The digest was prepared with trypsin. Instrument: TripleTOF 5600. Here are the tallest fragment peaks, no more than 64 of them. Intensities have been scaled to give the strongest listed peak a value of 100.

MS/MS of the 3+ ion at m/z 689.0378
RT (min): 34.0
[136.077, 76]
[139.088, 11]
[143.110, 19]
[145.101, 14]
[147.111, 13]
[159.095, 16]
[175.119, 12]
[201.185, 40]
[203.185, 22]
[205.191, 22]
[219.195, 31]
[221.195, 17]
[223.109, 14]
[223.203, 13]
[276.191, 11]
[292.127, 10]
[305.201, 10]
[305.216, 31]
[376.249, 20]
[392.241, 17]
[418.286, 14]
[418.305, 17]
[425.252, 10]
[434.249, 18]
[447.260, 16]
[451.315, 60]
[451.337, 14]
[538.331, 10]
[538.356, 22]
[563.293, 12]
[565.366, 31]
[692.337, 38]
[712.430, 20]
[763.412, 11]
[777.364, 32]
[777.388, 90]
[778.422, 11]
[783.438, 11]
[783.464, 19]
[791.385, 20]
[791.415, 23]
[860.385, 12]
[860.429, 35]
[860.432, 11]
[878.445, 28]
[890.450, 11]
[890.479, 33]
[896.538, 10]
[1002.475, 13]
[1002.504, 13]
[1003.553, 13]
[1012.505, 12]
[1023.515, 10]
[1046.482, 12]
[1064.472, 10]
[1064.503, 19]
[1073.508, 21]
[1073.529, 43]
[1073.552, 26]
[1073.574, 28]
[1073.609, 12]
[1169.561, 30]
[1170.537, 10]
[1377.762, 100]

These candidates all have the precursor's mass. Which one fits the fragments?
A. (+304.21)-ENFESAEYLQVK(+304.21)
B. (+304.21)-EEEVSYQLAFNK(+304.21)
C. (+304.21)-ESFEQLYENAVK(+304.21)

Option B, (+304.21)-EEEVSYQLAFNK(+304.21).

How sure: 99%
Peak labels:
Y immonium: 136.077
y4^2: 392.241
b1: 434.249
y1: 451.315
b2: 563.293
y2: 565.366
b3: 692.337
y3: 712.430
a4: 763.412
y4: 783.464
b4: 791.415
b5-H2O: 860.429
b5: 878.445
y5: 896.538
b7: 1169.561